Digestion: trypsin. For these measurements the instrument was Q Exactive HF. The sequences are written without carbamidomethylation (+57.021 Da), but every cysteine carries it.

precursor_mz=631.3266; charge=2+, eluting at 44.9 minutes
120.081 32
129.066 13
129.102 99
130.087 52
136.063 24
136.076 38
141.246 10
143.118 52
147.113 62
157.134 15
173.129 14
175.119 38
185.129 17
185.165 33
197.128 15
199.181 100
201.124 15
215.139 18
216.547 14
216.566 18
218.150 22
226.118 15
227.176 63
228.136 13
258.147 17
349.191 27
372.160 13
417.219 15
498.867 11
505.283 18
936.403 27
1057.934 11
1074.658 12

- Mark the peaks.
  {"199.181": "a2", "129.102": "y1-H2O", "227.176": "b2", "147.113": "y1", "130.087": "y1-NH3", "936.403": "y9", "349.191": "y3", "218.150": "y2", "505.283": "y5", "201.124": "y2-NH3"}

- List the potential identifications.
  {"ILVSNDDGVMAK": 0.99}

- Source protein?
  5'/3'-nucleotidase SurE (surE, B4F224, Proteus mirabilis), residues 4 to 15.

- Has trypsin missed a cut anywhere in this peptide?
  None were missed.